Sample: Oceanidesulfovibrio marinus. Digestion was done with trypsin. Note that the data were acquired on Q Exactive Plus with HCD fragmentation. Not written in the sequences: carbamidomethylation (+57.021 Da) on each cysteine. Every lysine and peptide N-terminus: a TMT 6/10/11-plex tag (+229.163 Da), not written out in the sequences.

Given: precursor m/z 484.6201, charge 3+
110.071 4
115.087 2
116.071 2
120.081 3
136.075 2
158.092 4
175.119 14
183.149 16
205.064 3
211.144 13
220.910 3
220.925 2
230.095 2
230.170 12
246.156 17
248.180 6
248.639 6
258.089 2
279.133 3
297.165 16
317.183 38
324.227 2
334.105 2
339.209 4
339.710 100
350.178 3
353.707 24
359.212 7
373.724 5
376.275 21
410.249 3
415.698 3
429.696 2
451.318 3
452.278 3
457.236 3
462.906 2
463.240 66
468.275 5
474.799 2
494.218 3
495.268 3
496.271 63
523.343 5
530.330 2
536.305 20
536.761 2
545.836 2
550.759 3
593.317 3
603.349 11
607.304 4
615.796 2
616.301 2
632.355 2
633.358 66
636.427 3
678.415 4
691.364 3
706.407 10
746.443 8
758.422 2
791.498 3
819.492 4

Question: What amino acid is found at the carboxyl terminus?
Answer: Lysine [K].

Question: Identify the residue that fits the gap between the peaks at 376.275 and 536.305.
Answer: Gap of 160.030 observed, consistent with residue mass 160.031 for cysteine (C) with carbamidomethylation.

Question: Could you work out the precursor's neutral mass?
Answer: Multiplying (m/z − 1.00728) by 3 gives a neutral mass of 1450.838 Da.

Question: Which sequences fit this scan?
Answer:
1) EHPLLPCK [99%]

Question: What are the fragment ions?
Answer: y1 +K (376.275), y2 +C (536.305), y3 +P (633.358), y3^2 (317.183), y4 +L (746.443), y4^2 (373.724), b1 +E (359.212), b2 +H (496.271), b2^2 (248.639), b3^2 +P (297.165), b4 +L (706.407), b4^2 (353.707), b5 +L (819.492), b5^2 (410.249), a2 (468.275), a4 (678.415), a5 (791.498), int PL-CO (183.149), int PL (211.144), int PC-CO (230.095), int PC (258.089), int PLL (324.227), imm. H (110.071), tag ion (230.170)